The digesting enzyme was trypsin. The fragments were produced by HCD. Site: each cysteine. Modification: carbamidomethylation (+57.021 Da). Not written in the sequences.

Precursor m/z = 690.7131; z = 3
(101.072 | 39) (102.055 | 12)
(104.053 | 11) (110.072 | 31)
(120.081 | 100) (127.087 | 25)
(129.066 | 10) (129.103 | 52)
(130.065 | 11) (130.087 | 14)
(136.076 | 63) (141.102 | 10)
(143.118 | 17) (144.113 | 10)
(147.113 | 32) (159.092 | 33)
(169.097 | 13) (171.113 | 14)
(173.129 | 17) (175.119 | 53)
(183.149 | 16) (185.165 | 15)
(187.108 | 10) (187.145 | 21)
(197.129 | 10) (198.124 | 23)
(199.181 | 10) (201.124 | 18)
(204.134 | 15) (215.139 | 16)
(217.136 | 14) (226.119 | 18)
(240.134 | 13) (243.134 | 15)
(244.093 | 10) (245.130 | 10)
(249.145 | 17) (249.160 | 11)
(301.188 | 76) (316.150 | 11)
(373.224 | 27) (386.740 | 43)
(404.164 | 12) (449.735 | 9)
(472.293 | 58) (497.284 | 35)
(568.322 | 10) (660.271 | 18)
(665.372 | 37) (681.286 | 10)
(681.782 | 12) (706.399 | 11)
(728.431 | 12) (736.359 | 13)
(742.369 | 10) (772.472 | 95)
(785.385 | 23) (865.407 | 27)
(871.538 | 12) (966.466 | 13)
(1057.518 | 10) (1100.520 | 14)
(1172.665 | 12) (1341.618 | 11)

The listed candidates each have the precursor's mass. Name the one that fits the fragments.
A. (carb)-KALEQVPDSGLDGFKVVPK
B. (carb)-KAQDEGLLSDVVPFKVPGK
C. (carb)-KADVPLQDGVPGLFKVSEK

It's B: (carb)-KAQDEGLLSDVVPFKVPGK.

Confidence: 0.99
Peak identities:
Imm-Q: 101.072
Imm-E: 102.055
Imm-F: 120.081
y1-H2O: 129.103
y1-NH3: 130.087
a1: 144.113
y1: 147.113
y2-NH3: 187.108
y2: 204.134
b2-NH3: 226.119
y3: 301.188
int LSD: 316.150
int PFK: 373.224
y7^2: 386.740
b8^2: 449.735
int VPFK: 472.293
y14^2: 728.431
y7: 772.472
b7: 785.385
y8: 871.538
b10: 1100.520
y11: 1172.665